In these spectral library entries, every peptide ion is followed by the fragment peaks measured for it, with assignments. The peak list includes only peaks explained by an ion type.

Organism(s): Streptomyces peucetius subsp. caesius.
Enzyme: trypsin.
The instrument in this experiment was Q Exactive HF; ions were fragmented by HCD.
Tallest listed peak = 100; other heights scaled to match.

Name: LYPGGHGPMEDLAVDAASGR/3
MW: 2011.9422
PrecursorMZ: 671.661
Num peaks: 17
158.093 16 y1-NH3
175.119 100 y1
212.103 14 int(PGG)
249.160 83 a2
319.173 14 y3
349.164 32 int(PGGH)
357.179 18 int(AVDA)
390.209 25 y4
406.182 22 int(PGGHG)
461.248 78 y5
576.274 69 y6
675.339 54 y7
746.375 35 y8
859.456 18 y9
868.897 27 y18++
1331.627 14 y13
1388.629 25 y14
Estimated probability: 0.90

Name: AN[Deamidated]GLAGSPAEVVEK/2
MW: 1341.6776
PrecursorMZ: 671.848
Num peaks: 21
129.102 100 y1-H2O
130.087 28 y1-NH3
147.113 46 y1
187.072 32 b2
242.150 24 int(GLA)
244.093 46 b3
258.145 47 y2-H2O
286.140 42 int(N[Deamidated]GL)
298.140 33 int(PAE)
329.183 80 a4
357.178 39 b4
375.222 30 y3
397.208 29 int(PAEV)
400.219 18 a5
428.211 15 b5
474.294 27 y4
572.273 15 b7
771.422 52 y7
858.456 19 y8
915.481 77 y9
986.514 69 y10
Estimated probability: 0.98

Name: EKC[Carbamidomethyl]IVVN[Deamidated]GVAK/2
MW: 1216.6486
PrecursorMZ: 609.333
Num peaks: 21
84.081 24 immonium K-NH3
129.102 100 y1-H2O
130.087 7 y1-NH3
133.043 8 immonium C(cam)
147.113 17 y1
200.138 5 y2-H2O
201.124 6 y2-NH3
218.150 22 y2
240.134 37 b2-H2O
246.128 19 int(C[Carbamidomethyl]I-CO)
258.146 9 b2
274.121 14 int(C[Carbamidomethyl]I)
373.191 14 int(C[Carbamidomethyl]IV)
374.239 25 y4
400.164 9 b3-H2O
418.177 19 b3
489.267 37 y5
588.335 22 y6
687.404 19 y7
800.484 16 y8
960.521 24 y9
Estimated probability: 0.98